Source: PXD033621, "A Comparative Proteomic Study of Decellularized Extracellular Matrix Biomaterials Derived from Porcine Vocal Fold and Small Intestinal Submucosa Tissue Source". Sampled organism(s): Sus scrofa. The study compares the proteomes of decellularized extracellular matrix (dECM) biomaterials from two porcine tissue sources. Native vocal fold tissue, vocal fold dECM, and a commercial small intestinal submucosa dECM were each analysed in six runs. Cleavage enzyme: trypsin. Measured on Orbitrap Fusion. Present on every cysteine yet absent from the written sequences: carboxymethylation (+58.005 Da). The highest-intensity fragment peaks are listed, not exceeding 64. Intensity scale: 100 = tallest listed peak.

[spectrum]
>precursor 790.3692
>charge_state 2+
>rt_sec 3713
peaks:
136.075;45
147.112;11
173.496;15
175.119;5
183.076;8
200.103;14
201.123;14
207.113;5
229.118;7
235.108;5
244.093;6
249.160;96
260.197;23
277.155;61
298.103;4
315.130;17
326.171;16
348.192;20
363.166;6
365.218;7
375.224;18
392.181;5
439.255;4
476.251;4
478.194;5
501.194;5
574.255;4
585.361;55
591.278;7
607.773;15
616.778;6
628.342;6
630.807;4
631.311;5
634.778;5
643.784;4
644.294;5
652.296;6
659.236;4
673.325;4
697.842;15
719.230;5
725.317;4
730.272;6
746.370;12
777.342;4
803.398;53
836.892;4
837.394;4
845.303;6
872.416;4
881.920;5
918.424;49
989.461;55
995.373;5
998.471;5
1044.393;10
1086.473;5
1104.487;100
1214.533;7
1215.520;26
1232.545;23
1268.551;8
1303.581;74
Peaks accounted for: 136.075 [imm. Y], 147.112 [y(1)], 200.103 [internal AQ], 201.123 [internal ID-CO], 207.113 [internal YA-CO], 229.118 [internal ID], 235.108 [internal YA], 244.093 [internal QD], 249.160 [a(2)], 260.197 [y(2)], 277.155 [b(2)], 315.130 [internal AQD], 326.171 [internal PID], 348.192 [b(3)], 363.166 [internal YAQ], 375.224 [y(3)], 439.255 [internal PIDI], 476.251 [b(4)], 478.194 [internal YAQD], 574.255 [b(5)-NH3], 585.361 [y(5)], 591.278 [b(5)], 607.773 [y(11)-H2O 2+], 616.778 [y(11) 2+], 643.784 [y(12)-NH3 2+], 652.296 [y(12) 2+], 725.317 [y(13)-NH3 2+], 746.370 [y(6)], 777.342 [b(7)], 803.398 [y(7)], 918.424 [y(8)], 989.461 [y(9)], 995.373 [b(9)], 1086.473 [y(10)-H2O], 1104.487 [y(10)], 1214.533 [y(11)-H2O], 1215.520 [y(11)-NH3], 1232.545 [y(11)], 1303.581 [y(12)]
Possible sequences:
- LYAQDADGCPIDIK (firm)
PTMs: only the fixed ones
Intensity explained: 85%
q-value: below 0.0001
Observed mass: 1578.724 Da
Stretches of unproven order: L1-Y2, P10-I11